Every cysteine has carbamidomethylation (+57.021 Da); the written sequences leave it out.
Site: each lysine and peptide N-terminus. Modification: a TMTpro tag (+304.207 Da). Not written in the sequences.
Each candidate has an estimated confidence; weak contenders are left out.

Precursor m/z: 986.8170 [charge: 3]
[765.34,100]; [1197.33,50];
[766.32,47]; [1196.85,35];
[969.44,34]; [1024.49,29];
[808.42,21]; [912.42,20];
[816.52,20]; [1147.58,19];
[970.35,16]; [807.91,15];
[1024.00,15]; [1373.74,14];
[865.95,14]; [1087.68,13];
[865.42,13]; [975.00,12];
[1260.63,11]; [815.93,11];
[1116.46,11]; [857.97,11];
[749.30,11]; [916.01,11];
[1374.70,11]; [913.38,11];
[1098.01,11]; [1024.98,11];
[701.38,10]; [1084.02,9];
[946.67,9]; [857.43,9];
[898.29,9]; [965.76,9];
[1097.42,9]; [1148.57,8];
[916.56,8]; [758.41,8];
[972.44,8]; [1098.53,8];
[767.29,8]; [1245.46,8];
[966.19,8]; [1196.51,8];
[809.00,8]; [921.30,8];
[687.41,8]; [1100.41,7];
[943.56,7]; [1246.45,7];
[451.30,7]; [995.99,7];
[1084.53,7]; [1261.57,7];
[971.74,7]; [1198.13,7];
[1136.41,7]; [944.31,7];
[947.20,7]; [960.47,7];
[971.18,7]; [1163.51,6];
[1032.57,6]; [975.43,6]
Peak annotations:
mz,ion
765.34,y6
766.32,y6 isotope
807.91,b12²⁺
857.43,b13²⁺
912.42,y7
913.38,y7 isotope
943.56,b6-H2O
969.44,y8
970.35,y8 isotope
1024.00,b16²⁺
1116.46,y9
1147.58,b8
1148.57,b8 isotope
1245.46,y10
1246.45,y10 isotope
1260.63,b9
1261.57,b9 isotope
1373.74,b10
1374.70,b10 isotope
Proposed peptide: APMLDESVIIQLVEM(ox)GFPM(ox)DACR [very likely, 90%]
Error: -1.3 ppm
Cleavages seen: 9 of 22
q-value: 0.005
From protein: Isoform Short of Ubiquitin carboxyl-terminal hydrolase 5 (USP5, P45974-2)
Protein's organism: Homo sapiens
Order taken from the database: A1-V8, Q11-L12, P18-R23

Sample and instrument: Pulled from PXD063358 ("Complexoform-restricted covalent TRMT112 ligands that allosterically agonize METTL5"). The sample was obtained from Homo sapiens. The sample: strain: Ramos; material: cells; extract: streptavidin enrichment of probe-labelled proteins (protein-directed ABPP); method: TMT multiplex, MS3, Orbitrap; multiplexed conditions: DMSO or competitors FWG-1A, FWG-1B, FWG-2A, FWG-2B (50 µM, 3 h) followed by alkyne probes FWG-3A, FWG-3B, FWG-4A, FWG-4B (10 µM, 1 h); fraction: 08. The proteins underwent trypsin digestion. Fragmentation was carried out by CID. Fragment masses are of low resolution, good to about 0.5 m/z.